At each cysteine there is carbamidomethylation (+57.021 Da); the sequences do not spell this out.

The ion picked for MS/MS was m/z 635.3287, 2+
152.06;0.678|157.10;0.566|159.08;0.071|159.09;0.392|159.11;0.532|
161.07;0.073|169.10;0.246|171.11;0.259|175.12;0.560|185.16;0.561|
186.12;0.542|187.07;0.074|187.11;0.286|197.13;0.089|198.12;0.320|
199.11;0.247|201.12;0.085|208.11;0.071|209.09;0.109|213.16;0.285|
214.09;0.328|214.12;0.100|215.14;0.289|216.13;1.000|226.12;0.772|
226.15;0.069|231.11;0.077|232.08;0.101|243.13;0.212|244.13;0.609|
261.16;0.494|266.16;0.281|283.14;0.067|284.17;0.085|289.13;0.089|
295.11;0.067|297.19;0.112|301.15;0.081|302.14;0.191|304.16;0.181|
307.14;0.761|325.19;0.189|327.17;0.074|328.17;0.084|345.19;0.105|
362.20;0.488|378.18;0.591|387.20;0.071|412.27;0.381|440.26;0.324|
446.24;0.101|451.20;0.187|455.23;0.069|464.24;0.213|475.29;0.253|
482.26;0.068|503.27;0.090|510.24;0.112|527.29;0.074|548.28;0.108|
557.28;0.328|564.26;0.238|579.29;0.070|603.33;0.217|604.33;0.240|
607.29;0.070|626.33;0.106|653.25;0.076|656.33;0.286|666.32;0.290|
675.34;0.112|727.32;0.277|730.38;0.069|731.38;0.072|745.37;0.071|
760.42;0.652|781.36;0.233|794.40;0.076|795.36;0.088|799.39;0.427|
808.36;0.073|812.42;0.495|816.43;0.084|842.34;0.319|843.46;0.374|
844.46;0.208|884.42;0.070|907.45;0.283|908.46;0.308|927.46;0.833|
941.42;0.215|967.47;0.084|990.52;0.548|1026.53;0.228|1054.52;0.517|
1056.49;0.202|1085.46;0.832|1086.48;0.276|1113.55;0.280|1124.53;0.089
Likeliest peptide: SKFM(ox)GVELTNK (prob. 0.99)
Mods: oxidation on M4 | Formula: C55H92N14O18S | Calculated mass: 1268.6435 Da | Precursor mass error: -0.5 ppm | Intensity explained: 28% | Backbone bonds with an ion: 7 of 10 | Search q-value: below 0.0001 | From protein: D-3-phosphoglycerate dehydrogenase (serA, Q5LN57) | Taxon: Ruegeria pomeroyi | Stretches of unproven order: S1-K2, G5-V6, N10-K11
Peak assignments:
| m/z | ion |
|---|---|
| 261.16 | y2 |
| 362.20 | y3 |
| 475.29 | y4 |
| 604.33 | y5 |
| 760.42 | y7 |
| 907.45 | y8 |
| 1054.52 | y9 |
| 216.13 | b2 |
| 510.24 | b4 |
| 666.32 | b6 |
| 795.36 | b7 |
| 908.46 | b8 |
| 244.13 | y2-NH3 |
| 990.52 | y9-CH4SO |
| 198.12 | b2-H2O |
| 199.11 | b2-NH3 |
| 345.19 | b3-H2O |
| 731.38 | b7-CH4SO |
| 844.46 | b8-CH4SO |
| 603.33 | parent-CH4SO²⁺ |
| 626.33 | parent-H2O²⁺ |
| 451.20 | int. FM(ox)GV |
Probably co-isolated: GKGSVDYWACK [z=2] - b2 186.12, y2 307.14, y3 378.18, y4 564.26, y5 727.32, y7 941.42, y9 1085.46

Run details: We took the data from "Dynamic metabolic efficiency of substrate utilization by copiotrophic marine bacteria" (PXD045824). Species listed for the study: Alteromonas macleodii and Ruegeria pomeroyi DSS-3. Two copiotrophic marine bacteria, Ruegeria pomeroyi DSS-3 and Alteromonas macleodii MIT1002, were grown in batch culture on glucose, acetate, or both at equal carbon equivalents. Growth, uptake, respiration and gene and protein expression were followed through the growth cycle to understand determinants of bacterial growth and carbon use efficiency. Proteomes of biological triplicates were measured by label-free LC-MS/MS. Sample conditions: strain: DSS-3; material: cells; medium: glucose + acetate. enzyme=trypsin. Run on Orbitrap Fusion.